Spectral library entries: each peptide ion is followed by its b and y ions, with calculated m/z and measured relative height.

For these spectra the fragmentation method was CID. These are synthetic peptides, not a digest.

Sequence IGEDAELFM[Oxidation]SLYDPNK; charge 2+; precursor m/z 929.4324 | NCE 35
-----
• 261.156 / 1 y2
• 300.155 / 3 b3
• 358.208 / 62 y3
• 415.182 / 10 b4
• 473.235 / 42 y4
• 486.219 / 5 b5
• 492.229 / 1 y8^2
• 565.763 / 1 y9^2
• 615.262 / 20 b6
• 622.305 / 1 y10^2
• 636.299 / 46 y5
• 686.826 / 1 y11^2
• 722.345 / 2 y12^2
• 728.346 / 24 b7
• 749.383 / 16 y6
• 779.858 / 2 y13^2
• 836.415 / 60 y7
• 844.380 / 21 y14^2
• 872.890 / 5 y15^2
• 875.415 / 18 b8
• 983.450 / 54 y8
• 1022.450 / 19 b9
• 1109.482 / 8 b10
• 1130.519 / 100 y9
• 1222.566 / 20 b11
• 1243.603 / 62 y10
• 1372.645 / 34 y11
• 1385.629 / 37 b12
• 1443.682 / 16 y12
• 1500.656 / 68 b13
• 1558.709 / 8 y13
• 1597.709 / 1 b14
• 1687.752 / 1 y14
• 1711.752 / 4 b15
• 1744.773 / 1 y15
-----

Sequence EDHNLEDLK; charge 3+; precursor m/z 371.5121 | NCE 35
-----
• 147.113 / 16 y1
• 188.116 / 3 y3^2
• 245.077 / 5 b2
• 248.593 / 1 b4^2
• 252.637 / 6 y4^2
• 260.197 / 100 y2
• 305.135 / 2 b5^2
• 309.179 / 56 y5^2
• 375.224 / 84 y3
• 382.136 / 1 b3
• 427.170 / 54 b7^2
• 434.730 / 2 y7^2
• 492.243 / 3 y8^2
• 496.179 / 1 b4
• 504.266 / 48 y4
• 609.263 / 2 b5
• 617.350 / 3 y5
• 738.305 / 1 b6
• 853.332 / 1 b7
-----

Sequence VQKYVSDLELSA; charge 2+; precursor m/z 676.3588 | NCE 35
-----
• 228.134 / 12 b2
• 290.171 / 13 y3
• 353.200 / 1 b6^2
• 356.229 / 12 b3
• 419.214 / 11 y4
• 467.256 / 3 b8^2
• 519.293 / 13 b4
• 531.777 / 18 b9^2
• 532.298 / 18 y5
• 588.319 / 80 b10^2
• 618.361 / 100 b5
• 626.825 / 12 y11^2
• 631.835 / 87 b11^2
• 647.325 / 8 y6
• 705.393 / 20 b6
• 734.357 / 45 y7
• 820.420 / 28 b7
• 833.425 / 9 y8
• 933.504 / 38 b8
• 996.488 / 15 y9
• 1062.547 / 62 b9
• 1124.583 / 31 y10
• 1175.631 / 51 b10
• 1252.642 / 1 y11
• 1262.663 / 1 b11
-----

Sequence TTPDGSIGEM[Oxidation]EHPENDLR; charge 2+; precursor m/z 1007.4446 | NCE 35
-----
• 288.203 / 10 y2
• 403.230 / 1 y3
• 415.182 / 1 b4
• 472.204 / 1 b5
• 517.273 / 6 y4
• 559.236 / 1 b6
• 636.264 / 4 b12^2
• 643.278 / 1 y10^2
• 646.315 / 2 y5
• 671.788 / 3 y11^2
• 728.330 / 4 y12^2
• 729.341 / 2 b8
• 743.368 / 91 y6
• 749.312 / 2 b14^2
• 771.846 / 3 y13^2
• 800.357 / 39 y14^2
• 858.384 / 4 b9
• 863.847 / 1 b16^2
• 880.427 / 24 y7
• 906.397 / 100 y16^2
• 920.389 / 1 b17^2
• 956.921 / 5 y17^2
• 1009.470 / 1 y8
• 1134.462 / 3 b11
• 1156.505 / 8 y9
• 1271.521 / 44 b12
• 1285.548 / 3 y10
• 1342.569 / 19 y11
• 1368.574 / 1 b13
• 1455.653 / 5 y12
• 1497.616 / 3 b14
• 1542.685 / 1 y13
• 1599.707 / 3 y14
• 1611.659 / 2 b15
• 1714.734 / 1 y15
• 1726.686 / 23 b16
• 1811.786 / 2 y16
• 1839.770 / 3 b17
-----

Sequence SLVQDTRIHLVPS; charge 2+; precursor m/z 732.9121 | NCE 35
-----
• 300.192 / 1 b3
• 302.171 / 4 y3
• 333.203 / 1 y6^2
• 411.253 / 1 y7^2
• 415.255 / 2 y4
• 428.250 / 2 b4
• 457.259 / 1 b8^2
• 519.291 / 3 y9^2
• 525.788 / 12 b9^2
• 543.277 / 3 b5
• 552.314 / 4 y5
• 582.330 / 66 b10^2
• 631.864 / 100 b11^2
• 644.325 / 6 b6
• 665.398 / 4 y6
• 680.391 / 22 b12^2
• 689.396 / 5 y12^2
• 800.426 / 2 b7
• 821.499 / 1 y7
• 913.510 / 7 b8
• 922.547 / 4 y8
• 1037.574 / 2 y9
• 1050.569 / 6 b9
• 1163.653 / 8 b10
• 1165.632 / 2 y10
• 1262.722 / 34 b11
• 1264.701 / 1 y11
• 1359.774 / 1 b12
-----

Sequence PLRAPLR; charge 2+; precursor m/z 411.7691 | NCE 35
-----
• 175.119 / 69 y1
• 211.144 / 17 b2
• 219.645 / 2 b4^2
• 268.171 / 22 b5^2
• 288.203 / 4 y2
• 306.701 / 26 y5^2
• 324.713 / 18 b6^2
• 363.243 / 17 y6^2
• 367.245 / 32 b3
• 385.256 / 32 y3
• 438.282 / 11 b4
• 456.293 / 56 y4
• 535.335 / 3 b5
• 612.394 / 20 y5
• 648.419 / 100 b6
• 725.478 / 1 y6
-----

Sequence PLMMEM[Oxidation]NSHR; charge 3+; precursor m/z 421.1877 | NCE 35
-----
• 156.593 / 1 y2^2
• 175.119 / 4 y1
• 200.109 / 2 y3^2
• 211.144 / 12 b2
• 257.130 / 1 y4^2
• 312.178 / 6 y2
• 330.648 / 7 y5^2
• 342.185 / 4 b3
• 395.169 / 4 y6^2
• 399.210 / 8 y3
• 460.689 / 8 y7^2
• 473.225 / 4 b4
• 513.253 / 8 y4
• 526.210 / 100 y8^2
• 544.222 / 3 b9^2
• 582.752 / 22 y9^2
• 602.268 / 6 b5
• 660.288 / 2 y5
• 749.303 / 1 b6
• 789.331 / 2 y6
• 863.346 / 1 b7
• 920.371 / 1 y7
• 950.378 / 1 b8
-----

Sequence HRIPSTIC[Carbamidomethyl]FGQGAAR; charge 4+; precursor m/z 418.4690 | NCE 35
-----
• 136.422 / 3 b3^3
• 159.100 / 3 y3^2
• 168.773 / 4 b4^3
• 175.119 / 10 y1
• 187.611 / 7 y4^2
• 197.784 / 1 b5^3
• 204.129 / 1 b3^2
• 231.466 / 1 b6^3
• 246.156 / 10 y2
• 251.640 / 8 y5^2
• 252.656 / 1 b4^2
• 269.161 / 2 b7^3
• 280.151 / 4 y6^2
• 294.167 / 2 b2
• 296.172 / 1 b5^2
• 317.193 / 11 y3
• 322.504 / 16 b8^3
• 346.696 / 3 b6^2
• 353.685 / 5 y7^2
• 371.527 / 21 b9^3
• 374.215 / 86 y4
• 390.534 / 72 b10^3
• 403.238 / 24 b7^2
• 407.251 / 14 b3
• 433.221 / 40 b11^3
• 433.701 / 40 y8^2
• 452.228 / 21 b12^3
• 483.253 / 100 b8^2
• 490.243 / 5 y9^2
• 499.586 / 10 b14^3
• 502.273 / 29 y5
• 504.304 / 5 b4
• 511.937 / 2 y14^3
• 556.787 / 64 b9^2
• 559.295 / 8 y6
• 584.282 / 3 y11^2
• 585.298 / 44 b10^2
• 591.336 / 3 b5
• 649.327 / 14 b11^2
• 677.838 / 4 b12^2
• 689.351 / 7 y13^2
• 692.384 / 1 b6
• 706.363 / 1 y7
• 713.356 / 1 b13^2
• 767.401 / 1 y14^2
• 805.468 / 1 b7
• 965.499 / 1 b8
• 979.478 / 1 y9
-----

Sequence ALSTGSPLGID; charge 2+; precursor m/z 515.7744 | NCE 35
-----
• 185.128 / 21 b2
• 247.129 / 4 y2
• 272.160 / 8 b3
• 304.150 / 8 y3
• 373.208 / 3 b4
• 417.234 / 6 y4
• 430.230 / 2 b5
• 601.319 / 1 y6
• 614.314 / 2 b7
• 658.341 / 7 y7
• 727.398 / 4 b8
• 759.388 / 11 y8
• 784.420 / 6 b9
• 846.420 / 100 y9
• 897.504 / 24 b10
• 959.504 / 1 y10
-----

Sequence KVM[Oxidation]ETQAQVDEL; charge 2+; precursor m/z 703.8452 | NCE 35
-----
• 228.171 / 1 b2
• 261.145 / 5 y2
• 367.181 / 1 b6^2
• 375.206 / 4 b3
• 376.171 / 17 y3
• 402.700 / 1 b7^2
• 466.729 / 5 b8^2
• 475.240 / 15 y4
• 504.249 / 7 b4
• 516.263 / 15 b9^2
• 573.777 / 16 b10^2
• 603.298 / 13 y5
• 605.296 / 11 b5
• 638.298 / 100 b11^2
• 674.336 / 17 y6
• 733.355 / 22 b6
• 802.394 / 8 y7
• 804.392 / 22 b7
• 903.442 / 9 y8
• 932.451 / 50 b8
• 1031.519 / 68 b9
• 1032.484 / 31 y9
• 1146.546 / 20 b10
• 1179.520 / 3 y10
• 1275.589 / 2 b11
• 1278.588 / 1 y11
-----

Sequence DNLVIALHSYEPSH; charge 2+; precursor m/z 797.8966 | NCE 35
-----
• 230.077 / 7 b2
• 243.109 / 3 y2
• 340.162 / 50 y3
• 343.161 / 35 b3
• 428.683 / 2 y7^2
• 442.230 / 24 b4
• 469.204 / 6 y4
• 482.267 / 2 b9^2
• 485.225 / 2 y8^2
• 520.743 / 4 y9^2
• 555.314 / 11 b5
• 577.285 / 12 y10^2
• 626.351 / 28 b6
• 626.820 / 28 y11^2
• 628.320 / 1 b11^2
• 632.267 / 11 y5
• 676.846 / 1 b12^2
• 683.362 / 15 y12^2
• 719.299 / 45 y6
• 720.362 / 11 b13^2
• 739.435 / 13 b7
• 740.383 / 16 y13^2
• 856.358 / 77 y7
• 876.494 / 28 b8
• 963.526 / 15 b9
• 969.442 / 46 y8
• 1040.480 / 82 y9
• 1126.589 / 11 b10
• 1153.564 / 81 y10
• 1252.632 / 16 y11
• 1255.632 / 100 b11
• 1352.684 / 4 b12
• 1365.716 / 1 y12
• 1439.717 / 15 b13
-----

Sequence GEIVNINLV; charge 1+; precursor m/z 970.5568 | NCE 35
-----
• 300.155 / 1 b3
• 345.213 / 1 y3
• 399.224 / 1 b4
• 458.297 / 1 y4
• 513.267 / 4 b5
• 572.340 / 8 y5
• 626.351 / 32 b6
• 671.409 / 6 y6
• 740.394 / 15 b7
• 784.493 / 2 y7
• 853.478 / 100 b8
• 913.535 / 1 y8
-----

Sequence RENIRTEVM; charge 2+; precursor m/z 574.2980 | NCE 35
-----
• 249.127 / 5 y2
• 257.143 / 1 b4^2
• 286.151 / 5 b2
• 318.163 / 1 y5^2
• 335.193 / 17 b5^2
• 374.705 / 1 y6^2
• 385.717 / 10 b6^2
• 400.194 / 5 b3
• 431.726 / 1 y7^2
• 450.238 / 100 b7^2
• 479.217 / 2 y4
• 496.247 / 2 y8^2
• 499.773 / 15 b8^2
• 513.278 / 9 b4
• 635.318 / 5 y5
• 669.379 / 2 b5
• 748.402 / 6 y6
• 770.427 / 1 b6
• 862.445 / 11 y7
• 899.469 / 1 b7
• 991.488 / 10 y8
• 998.538 / 1 b8
-----

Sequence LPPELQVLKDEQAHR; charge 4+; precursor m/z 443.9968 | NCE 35
-----
• 128.410 / 1 y3^3
• 156.593 / 1 y2^2
• 171.096 / 1 y4^3
• 175.119 / 3 y1
• 192.111 / 1 y3^2
• 211.144 / 39 b2
• 214.110 / 2 y5^3
• 256.140 / 1 y4^2
• 295.151 / 1 y7^3
• 308.197 / 1 b3
• 312.178 / 4 y2
• 320.662 / 5 y5^2
• 332.846 / 2 y8^3
• 365.868 / 4 y9^3
• 378.175 / 2 y6^2
• 383.215 / 5 y3
• 408.555 / 4 y10^3
• 437.239 / 5 b4
• 489.263 / 2 y12^3
• 498.765 / 10 y8^2
• 511.274 / 4 y4
• 533.623 / 2 b14^3
• 548.299 / 18 y9^2
• 550.324 / 6 b5
• 553.965 / 100 y14^3
• 567.332 / 11 b10^2
• 612.328 / 5 y10^2
• 631.853 / 1 b11^2
• 640.316 / 4 y5
• 668.870 / 18 y11^2
• 678.382 / 4 b6
• 695.882 / 2 b12^2
• 731.401 / 1 b13^2
• 733.392 / 4 y12^2
• 755.343 / 2 y6
• 777.451 / 2 b7
• 781.918 / 1 y13^2
• 883.438 / 1 y7
• 890.535 / 1 b8
• 996.522 / 1 y8
• 1095.591 / 1 y9
-----